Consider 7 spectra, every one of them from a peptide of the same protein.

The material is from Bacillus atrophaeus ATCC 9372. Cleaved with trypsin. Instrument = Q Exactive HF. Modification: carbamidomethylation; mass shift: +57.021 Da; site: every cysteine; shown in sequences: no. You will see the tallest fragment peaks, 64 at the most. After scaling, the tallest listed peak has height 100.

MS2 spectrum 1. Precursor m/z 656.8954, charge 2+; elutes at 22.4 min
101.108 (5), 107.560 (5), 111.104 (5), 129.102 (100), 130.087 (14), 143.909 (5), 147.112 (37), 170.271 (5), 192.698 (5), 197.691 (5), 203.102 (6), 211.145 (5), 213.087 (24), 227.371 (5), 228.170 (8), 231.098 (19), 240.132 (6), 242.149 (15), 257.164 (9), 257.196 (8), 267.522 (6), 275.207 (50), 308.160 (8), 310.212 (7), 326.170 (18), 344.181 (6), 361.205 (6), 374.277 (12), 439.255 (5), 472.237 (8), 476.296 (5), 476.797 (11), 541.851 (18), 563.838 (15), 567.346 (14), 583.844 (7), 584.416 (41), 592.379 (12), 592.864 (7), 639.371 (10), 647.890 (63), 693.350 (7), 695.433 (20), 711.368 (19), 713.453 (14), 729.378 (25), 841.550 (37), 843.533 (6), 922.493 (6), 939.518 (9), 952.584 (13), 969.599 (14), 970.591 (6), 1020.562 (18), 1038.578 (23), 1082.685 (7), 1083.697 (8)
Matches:
#1 ETLQKEPLVKK - 99%
Matched peaks: 101.108 = Imm-K, 129.102 = y1-H2O, 130.087 = y1-NH3, 147.112 = y1, 203.102 = a2, 211.145 = internal PL, 213.087 = b2-H2O, 228.170 = internal VK, 231.098 = b2, 242.149 = internal LQ, 257.196 = y2-H2O, 275.207 = y2, 310.212 = internal PLV, 326.170 = b3-H2O, 344.181 = b3, 374.277 = y3, 439.255 = internal EPLV, 472.237 = b4, 476.296 = y8-H2O^2, 476.797 = y8-NH3^2, 541.851 = y9^2, 583.844 = b10^2, 584.416 = y5, 592.379 = y10^2, 647.890 = precursor-H2O^2, 695.433 = y6-H2O, 711.368 = b6-H2O, 713.453 = y6, 729.378 = b6, 841.550 = y7, 922.493 = b8-NH3, 939.518 = b8, 952.584 = y8-NH3, 969.599 = y8, 1020.562 = b9-H2O, 1038.578 = b9, 1082.685 = y9, 1083.697 = y9+i

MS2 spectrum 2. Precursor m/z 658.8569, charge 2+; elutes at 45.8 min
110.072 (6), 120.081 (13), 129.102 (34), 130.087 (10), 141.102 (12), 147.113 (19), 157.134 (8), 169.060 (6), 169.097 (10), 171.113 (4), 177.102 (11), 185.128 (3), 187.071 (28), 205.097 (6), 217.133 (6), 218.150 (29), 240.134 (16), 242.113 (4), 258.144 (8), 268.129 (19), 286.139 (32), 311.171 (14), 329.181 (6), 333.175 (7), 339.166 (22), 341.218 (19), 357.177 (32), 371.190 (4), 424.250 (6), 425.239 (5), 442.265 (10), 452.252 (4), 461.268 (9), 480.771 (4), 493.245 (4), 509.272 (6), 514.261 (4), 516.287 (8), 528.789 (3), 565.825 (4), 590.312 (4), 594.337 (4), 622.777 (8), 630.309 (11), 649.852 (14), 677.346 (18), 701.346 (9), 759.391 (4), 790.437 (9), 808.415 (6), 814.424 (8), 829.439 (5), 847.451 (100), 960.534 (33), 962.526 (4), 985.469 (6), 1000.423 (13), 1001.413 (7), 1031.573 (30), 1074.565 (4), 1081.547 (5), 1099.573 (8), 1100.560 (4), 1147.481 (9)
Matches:
#1 EGVAIGLSEKDAK - 99%
Matched peaks: 129.102 = y1-H2O, 130.087 = y1-NH3, 147.113 = y1, 157.134 = internal AI-CO, 169.060 = b2-H2O, 171.113 = internal VA, 185.128 = internal AI, 187.071 = b2, 218.150 = y2, 258.144 = a3, 268.129 = b3-H2O, 286.139 = b3, 329.181 = a4, 333.175 = y3, 339.166 = b4-H2O, 341.218 = internal GVAI, 357.177 = b4, 452.252 = b5-H2O, 461.268 = y4, 480.771 = y9^2, 509.272 = b6-H2O, 516.287 = y10^2, 565.825 = y11^2, 590.312 = y5, 594.337 = y12^2, 649.852 = precursor-H2O^2, 677.346 = y6, 790.437 = y7, 829.439 = y8-H2O, 847.451 = y8, 960.534 = y9, 1031.573 = y10, 1081.547 = b11-H2O

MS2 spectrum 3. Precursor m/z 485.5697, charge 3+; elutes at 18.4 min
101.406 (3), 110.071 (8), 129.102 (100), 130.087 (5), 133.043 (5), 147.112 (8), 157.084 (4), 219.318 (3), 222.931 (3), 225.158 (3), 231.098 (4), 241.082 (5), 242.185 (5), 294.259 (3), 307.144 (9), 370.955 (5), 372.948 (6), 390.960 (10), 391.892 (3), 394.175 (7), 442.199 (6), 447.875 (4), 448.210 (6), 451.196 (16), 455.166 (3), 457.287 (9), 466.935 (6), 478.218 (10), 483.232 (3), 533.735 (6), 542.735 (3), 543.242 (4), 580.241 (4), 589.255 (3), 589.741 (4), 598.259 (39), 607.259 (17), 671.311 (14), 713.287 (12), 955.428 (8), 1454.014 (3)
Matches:
#1 LKEEGGKDFGSCK - 99%
Matched peaks: 129.102 = y1-H2O, 130.087 = y1-NH3, 133.043 = Imm-C(cam), 147.112 = y1, 225.158 = b2-NH3, 242.185 = b2, 307.144 = y2, 394.175 = y3, 447.875 = y12^3, 448.210 = y12^3+i, 451.196 = y4, 478.218 = y9^2, 533.735 = y10-H2O^2, 542.735 = y10^2, 543.242 = y10^2+i, 598.259 = y5, 607.259 = y11^2, 671.311 = y12^2, 713.287 = y6, 955.428 = y9

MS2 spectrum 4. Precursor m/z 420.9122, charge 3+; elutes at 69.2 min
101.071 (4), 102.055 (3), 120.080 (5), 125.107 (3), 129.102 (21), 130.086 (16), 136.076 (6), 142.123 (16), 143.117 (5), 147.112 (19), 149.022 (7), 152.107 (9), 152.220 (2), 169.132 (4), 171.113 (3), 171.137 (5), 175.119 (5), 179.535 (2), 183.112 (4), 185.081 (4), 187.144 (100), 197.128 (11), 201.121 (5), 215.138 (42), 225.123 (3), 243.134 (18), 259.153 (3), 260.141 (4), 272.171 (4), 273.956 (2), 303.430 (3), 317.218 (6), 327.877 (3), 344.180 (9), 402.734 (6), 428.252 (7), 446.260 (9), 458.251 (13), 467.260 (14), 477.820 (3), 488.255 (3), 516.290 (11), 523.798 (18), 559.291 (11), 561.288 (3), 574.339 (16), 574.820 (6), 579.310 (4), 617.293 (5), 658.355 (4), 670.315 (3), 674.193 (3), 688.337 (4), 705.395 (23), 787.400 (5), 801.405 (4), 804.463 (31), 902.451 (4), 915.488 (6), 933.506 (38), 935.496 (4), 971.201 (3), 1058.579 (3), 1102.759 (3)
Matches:
#1 LTIEVMKEAVK - 99%
Matched peaks: 102.055 = Imm-E, 129.102 = y1-H2O, 130.086 = y1-NH3, 143.117 = internal AV-CO, 147.112 = y1, 171.113 = internal AV, 187.144 = a2, 197.128 = b2-H2O, 215.138 = b2, 225.123 = internal IE-H2O, 243.134 = internal IE, 260.141 = internal MK, 317.218 = y3, 344.180 = internal TIE, 402.734 = y7^2, 428.252 = y4-H2O, 446.260 = y4, 458.251 = y8-H2O^2, 467.260 = y8^2, 488.255 = internal EVMK, 523.798 = y9^2, 705.395 = y6, 804.463 = y7, 915.488 = y8-H2O, 933.506 = y8

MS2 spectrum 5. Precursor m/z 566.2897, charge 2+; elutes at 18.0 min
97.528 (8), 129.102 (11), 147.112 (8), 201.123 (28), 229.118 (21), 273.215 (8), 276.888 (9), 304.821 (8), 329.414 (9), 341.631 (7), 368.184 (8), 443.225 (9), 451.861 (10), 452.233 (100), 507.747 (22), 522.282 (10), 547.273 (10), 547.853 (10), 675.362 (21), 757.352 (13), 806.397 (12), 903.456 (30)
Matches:
#1 VEPMKEEAAK - 99%
Matched peaks: 129.102 = y1-H2O, 147.112 = y1, 201.123 = a2, 229.118 = b2, 443.225 = y8-H2O^2, 452.233 = y8^2, 507.747 = y9-H2O^2, 547.273 = y5, 675.362 = y6, 806.397 = y7, 903.456 = y8

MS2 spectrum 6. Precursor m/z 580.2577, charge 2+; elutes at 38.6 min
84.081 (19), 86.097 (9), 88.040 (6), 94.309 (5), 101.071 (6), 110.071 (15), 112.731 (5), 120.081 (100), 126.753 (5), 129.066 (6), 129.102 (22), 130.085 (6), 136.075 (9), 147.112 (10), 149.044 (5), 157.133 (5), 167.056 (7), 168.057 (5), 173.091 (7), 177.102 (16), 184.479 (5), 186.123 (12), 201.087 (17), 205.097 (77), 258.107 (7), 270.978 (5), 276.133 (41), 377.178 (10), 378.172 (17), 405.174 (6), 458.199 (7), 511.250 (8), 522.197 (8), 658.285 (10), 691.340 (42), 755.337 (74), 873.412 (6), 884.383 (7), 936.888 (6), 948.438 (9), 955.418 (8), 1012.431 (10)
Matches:
#1 FGAEPM[Oxidation]NYSK - 99%
Matched peaks: 84.081 = Imm-K-NH3, 101.071 = internal GA-CO, 120.081 = Imm-F, 129.066 = internal GA, 129.102 = y1-H2O, 130.085 = y1-NH3, 136.075 = Imm-Y, 147.112 = y1, 173.091 = internal AE-CO, 177.102 = a2, 201.087 = internal AE, 205.097 = b2, 258.107 = internal GAE, 276.133 = b3, 377.178 = a4, 378.172 = y6^2, 405.174 = b4, 511.250 = y4, 522.197 = internal PM[Oxidation]NY, 658.285 = y5, 691.340 = y6-CH4SO, 755.337 = y6, 884.383 = y7, 948.438 = y9-CH4SO, 955.418 = y8, 1012.431 = y9

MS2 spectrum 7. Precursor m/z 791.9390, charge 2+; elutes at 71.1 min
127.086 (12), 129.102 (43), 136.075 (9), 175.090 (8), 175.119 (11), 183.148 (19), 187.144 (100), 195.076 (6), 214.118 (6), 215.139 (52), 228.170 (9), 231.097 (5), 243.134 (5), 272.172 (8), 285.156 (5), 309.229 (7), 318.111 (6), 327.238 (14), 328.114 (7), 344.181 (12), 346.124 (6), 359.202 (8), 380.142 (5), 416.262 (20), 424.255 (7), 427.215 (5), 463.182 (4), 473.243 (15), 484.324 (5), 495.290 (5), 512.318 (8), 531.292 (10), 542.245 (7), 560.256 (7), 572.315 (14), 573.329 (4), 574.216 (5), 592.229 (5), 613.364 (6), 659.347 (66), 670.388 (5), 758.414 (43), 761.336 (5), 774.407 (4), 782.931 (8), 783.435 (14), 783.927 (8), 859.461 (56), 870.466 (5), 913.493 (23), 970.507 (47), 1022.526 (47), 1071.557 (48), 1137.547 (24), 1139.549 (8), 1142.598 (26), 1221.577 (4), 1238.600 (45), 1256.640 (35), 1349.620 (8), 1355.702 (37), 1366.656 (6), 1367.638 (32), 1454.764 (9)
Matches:
#1 KVVNATGPWVDQLR - 99%
Matched peaks: 175.119 = y1, 228.170 = b2, 285.156 = internal VNA, 309.229 = b3-H2O, 327.238 = b3, 416.262 = y3, 424.255 = b4-NH3, 484.324 = a5, 495.290 = b5-NH3, 512.318 = b5, 531.292 = y4, 613.364 = b6, 670.388 = b7, 782.931 = precursor-H2O^2, 783.435 = precursor-NH3^2, 913.493 = y7, 970.507 = y8, 1071.557 = y9, 1142.598 = y10, 1256.640 = y11, 1355.702 = y12, 1454.764 = y13
Probable second peptide in the scan: TLETDYTVSVNSPR (2+), giving 215.139 = b2, 272.172 = y2, 344.181 = b3, 359.202 = y3, 473.243 = y4, 560.256 = b5, 572.315 = y5, 659.347 = y6, 758.414 = y7, 859.461 = y8, 1022.526 = y9, 1137.547 = y10, 1238.600 = y11, 1367.638 = y12

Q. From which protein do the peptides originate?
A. Glycerol-3-phosphate dehydrogenase (BATR1942_02250, A0ABM5LUL1).

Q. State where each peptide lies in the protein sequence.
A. ETLQKEPLVKK (146-156), LTIEVMKEAVK (175-185), FGAEPMNYSK (186-195), KVVNATGPWVDQLR (226-239), LKEEGGKDFGSCK (394-406), EGVAIGLSEKDAK (433-445), VEPMKEEAAK (462-471).

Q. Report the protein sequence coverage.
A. Residue count: 82 covered of 554 total (15%).